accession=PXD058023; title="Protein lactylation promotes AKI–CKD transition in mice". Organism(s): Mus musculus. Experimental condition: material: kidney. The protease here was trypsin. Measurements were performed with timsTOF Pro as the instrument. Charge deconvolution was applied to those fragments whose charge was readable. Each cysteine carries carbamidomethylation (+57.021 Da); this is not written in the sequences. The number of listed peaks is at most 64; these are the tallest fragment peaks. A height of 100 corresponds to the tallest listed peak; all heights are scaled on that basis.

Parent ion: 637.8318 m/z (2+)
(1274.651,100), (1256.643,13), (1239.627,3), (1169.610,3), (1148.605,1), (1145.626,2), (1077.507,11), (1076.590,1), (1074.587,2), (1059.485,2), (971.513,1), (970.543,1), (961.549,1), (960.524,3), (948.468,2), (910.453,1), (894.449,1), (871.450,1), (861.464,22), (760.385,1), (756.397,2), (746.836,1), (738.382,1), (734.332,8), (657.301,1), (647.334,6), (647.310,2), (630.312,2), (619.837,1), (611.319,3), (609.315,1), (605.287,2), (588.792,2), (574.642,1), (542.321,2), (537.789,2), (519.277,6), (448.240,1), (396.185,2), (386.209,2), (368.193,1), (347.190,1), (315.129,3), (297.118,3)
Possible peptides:
1) EANVK(hib)QATAEK (90%)
Modifications: hydroxyisobutyrylation on K5
Formula: C53H91N15O21
Precursor error: -1.8 ppm
Share of listed intensity explained: 69%
Cleavages seen: 8 of 10
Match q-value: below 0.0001
Stretches of unproven order: A9-K11
Peak labels: 297.118 (b3-H2O), 315.129 (b3), 347.190 (y3), 396.185 (b4-H2O), 448.240 (y4), 519.277 (y5), 537.789 (y9++), 630.312 (y6-NH3), 647.334 (y6), 738.382 (b6-H2O), 756.397 (b6), 861.464 (y7), 910.453 (b8-H2O), 960.524 (y8), 1074.587 (y9), 1145.626 (y10), 1274.651 (precursor)